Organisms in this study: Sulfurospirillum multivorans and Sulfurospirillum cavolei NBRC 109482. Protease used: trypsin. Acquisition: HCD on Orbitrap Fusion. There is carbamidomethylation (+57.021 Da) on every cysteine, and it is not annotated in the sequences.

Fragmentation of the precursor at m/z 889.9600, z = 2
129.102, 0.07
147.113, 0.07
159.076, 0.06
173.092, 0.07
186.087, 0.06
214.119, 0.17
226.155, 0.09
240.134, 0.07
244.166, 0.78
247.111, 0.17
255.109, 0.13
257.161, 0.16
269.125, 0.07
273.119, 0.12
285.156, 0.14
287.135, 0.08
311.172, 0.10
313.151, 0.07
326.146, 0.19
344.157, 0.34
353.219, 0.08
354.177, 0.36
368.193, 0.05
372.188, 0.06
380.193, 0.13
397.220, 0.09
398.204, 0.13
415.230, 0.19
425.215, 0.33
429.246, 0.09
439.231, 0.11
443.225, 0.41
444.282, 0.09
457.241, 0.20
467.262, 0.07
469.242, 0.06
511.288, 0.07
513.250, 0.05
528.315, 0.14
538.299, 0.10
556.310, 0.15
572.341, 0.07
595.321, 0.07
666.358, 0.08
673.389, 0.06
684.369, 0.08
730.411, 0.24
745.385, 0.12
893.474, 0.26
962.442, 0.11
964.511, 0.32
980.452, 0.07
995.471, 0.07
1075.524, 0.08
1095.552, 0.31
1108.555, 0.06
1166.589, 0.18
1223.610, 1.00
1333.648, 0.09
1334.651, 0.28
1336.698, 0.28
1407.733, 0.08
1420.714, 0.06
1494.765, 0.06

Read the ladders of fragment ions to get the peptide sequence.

Precursor: m/z 889.9600; charge: 2+; neutral mass: 1777.905 Da.

From the C-terminus, the y series, with water plus one proton (19.018) as its origin:
y1 147.113: +128.095 = K
y2 244.166: +97.053 = P
y4 444.282: +200.116 = a gap that fits L/I + S, or T + V (order open)
y5 572.341: +128.059 = Q
y6 673.389: +101.048 = T
y7 730.411: +57.022 = G
y8 893.474: +163.063 = Y
y9 964.511: +71.037 = A
y10 1095.552: +131.041 = M
y11 1166.589: +71.037 = A
y12 1223.610: +57.021 = G
y13 1336.698: +113.088 = L/I
y14 1407.733: +71.035 = A
y15 1494.765: +87.032 = S
Last y ion to MH+: 284.15 = a gap that fits Q + R (order open)

b ions: N-terminus first, starting mass one proton (1.007):
b ion 214.119: +213.112 = a gap that fits G + R, or N + V (order open)
b ion 285.156: +71.037 = A
b ion 372.188: +87.032 = S
b ion 443.225: +71.037 = A
b ion 556.310: +113.085 = L/I
b ion 684.369: +128.059 = a gap that fits Q, or A + G (order open)

The steps fix [gap 213.112]ASALGAMAYGTQ[gap 200.116]PK, where a mass stands for residues that they leave open. Any L could be I.

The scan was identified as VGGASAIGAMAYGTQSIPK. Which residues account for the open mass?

213.112 Da is VGG, whose residues add up to 213.111.
200.116 Da is SI, whose residues add up to 200.116.
Peptide mass: 1777.903 Da (calculated).

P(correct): 0.99
Annotation:
mz,ion
129.102,a2
147.113,y1
159.076,int. AS
186.087,int. GGA
214.119,b3
226.155,y2-H2O
244.166,y2
257.161,a4
269.125,int. GTQ-H2O
273.119,int. GGAS
285.156,b4
287.135,int. GTQ
354.177,b5-H2O
372.188,b5
415.230,a6
425.215,b6-H2O
443.225,b6
444.282,y4
528.315,a7
538.299,b7-H2O
556.310,b7
572.341,y5
595.321,b8-H2O
666.358,b9-H2O
673.389,y6
684.369,b9
730.411,y7
893.474,y8
964.511,y9
1095.552,y10
1166.589,y11
1223.610,y12
1336.698,y13
1407.733,y14
1494.765,y15